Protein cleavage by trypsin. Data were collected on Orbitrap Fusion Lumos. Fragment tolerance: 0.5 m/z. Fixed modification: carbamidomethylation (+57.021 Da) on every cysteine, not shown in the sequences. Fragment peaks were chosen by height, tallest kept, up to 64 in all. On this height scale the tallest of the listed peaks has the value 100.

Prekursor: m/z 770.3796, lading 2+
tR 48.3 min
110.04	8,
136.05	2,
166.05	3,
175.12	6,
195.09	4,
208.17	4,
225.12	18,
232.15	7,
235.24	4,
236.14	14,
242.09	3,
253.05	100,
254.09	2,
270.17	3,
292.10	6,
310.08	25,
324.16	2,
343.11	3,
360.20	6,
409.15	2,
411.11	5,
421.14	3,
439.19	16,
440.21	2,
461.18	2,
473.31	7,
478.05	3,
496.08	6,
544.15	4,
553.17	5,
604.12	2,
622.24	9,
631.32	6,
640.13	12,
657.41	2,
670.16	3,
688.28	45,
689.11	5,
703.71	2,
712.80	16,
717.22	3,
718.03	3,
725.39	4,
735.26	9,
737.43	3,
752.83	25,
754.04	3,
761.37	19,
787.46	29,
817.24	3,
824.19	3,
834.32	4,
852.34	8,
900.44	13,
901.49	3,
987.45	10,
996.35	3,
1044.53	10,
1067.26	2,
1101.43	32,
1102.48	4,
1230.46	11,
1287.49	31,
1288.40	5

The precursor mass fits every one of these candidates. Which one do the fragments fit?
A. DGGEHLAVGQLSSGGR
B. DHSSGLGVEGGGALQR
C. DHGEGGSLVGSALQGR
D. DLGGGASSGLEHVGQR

It is C, DHGEGGSLVGSALQGR. Matched b and y ion counts: 6 for A, 7 for B, 25 for C and 5 for D.

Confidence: almost certain, 99%
Labelled peaks: immonium H at 110.04 | y1 at 175.12 | a2 at 225.12 | y2 at 232.15 | b2-H2O at 235.24 | b2 at 253.05 | b3-H2O at 292.10 | b3 at 310.08 | y3-NH3 at 343.11 | y3 at 360.20 | a4 at 411.11 | b4-H2O at 421.14 | b4 at 439.19 | b4 iso1 at 440.21 | y4 at 473.31 | b5-H2O at 478.05 | b5 at 496.08 | y5 at 544.15 | b6 at 553.17 | b7-H2O at 622.24 | y6 at 631.32 | b7 at 640.13 | y7 at 688.28 | y7 iso1 at 689.11 | y15^2+ at 712.80 | b8-H2O at 735.26 | precursor-H2O^2+ at 761.37 | y8 at 787.46 | b9-H2O at 834.32 | b9 at 852.34 | y9 at 900.44 | y9 iso1 at 901.49 | y10 at 987.45 | b11 at 996.35 | y11 at 1044.53 | b12 at 1067.26 | y12 at 1101.43 | y12 iso1 at 1102.48 | y13 at 1230.46 | y14 at 1287.49 | y14 iso1 at 1288.40